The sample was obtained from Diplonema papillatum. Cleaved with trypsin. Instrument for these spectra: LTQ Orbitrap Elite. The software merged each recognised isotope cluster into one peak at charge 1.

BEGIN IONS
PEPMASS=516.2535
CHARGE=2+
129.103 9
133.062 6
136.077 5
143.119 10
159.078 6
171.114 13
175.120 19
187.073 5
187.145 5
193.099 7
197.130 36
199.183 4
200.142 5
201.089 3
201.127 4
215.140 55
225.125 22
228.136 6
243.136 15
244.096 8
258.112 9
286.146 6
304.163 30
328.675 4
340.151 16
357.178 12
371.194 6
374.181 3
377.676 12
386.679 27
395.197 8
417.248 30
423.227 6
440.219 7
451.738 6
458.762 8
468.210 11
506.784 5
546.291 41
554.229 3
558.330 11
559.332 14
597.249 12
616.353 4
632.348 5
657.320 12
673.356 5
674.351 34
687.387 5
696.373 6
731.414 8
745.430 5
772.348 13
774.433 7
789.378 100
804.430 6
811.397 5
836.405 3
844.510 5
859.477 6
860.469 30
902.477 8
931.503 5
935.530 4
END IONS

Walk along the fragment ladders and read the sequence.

A neutral mass of 1030.492 Da follows from the precursor at m/z 516.2535 with charge 2+.

y-ion ladder, read starting at the C-terminus, from H2O plus a proton (19.018):
y1 175.120: +156.102 = R
y2 304.163: +129.043 = E
y3 417.248: +113.085 = L/I
y4 546.291: +129.043 = E
y5 674.351: +128.060 = Q
y6 789.378: +115.027 = D
The gap from the last y ion to the whole peptide (MH+) is 242.12, which corresponds to a gap that could be E + L/I, or K + N

These steps get as far as (242.12 Da)DQELER, leaving the gaps open. L = Leu or Ile.

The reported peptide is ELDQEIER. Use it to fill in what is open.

EL weighs 242.127, for the gap of 242.12.
The whole peptide comes to 1030.493 Da, against 1030.492 measured.

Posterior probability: 99%
Peak labels:
175.120: y1 +R
304.163: y2 +E
417.248: y3 +I
546.291: y4 +E
674.351: y5 +Q
789.378: y6 +D
395.197: y6²⁺
451.738: y7²⁺ +L
243.136: b2 +EL
657.320: y5-NH3
328.675: y5-H2O²⁺
772.348: y6-NH3
386.679: y6-NH3²⁺
225.125: b2-H2O
340.151: b3-H2O
468.210: b4-H2O
597.249: b5-H2O
215.140: a2
244.096: internal-DQ
258.112: internal-QE
357.178: internal-LDQ
371.194: internal-QEI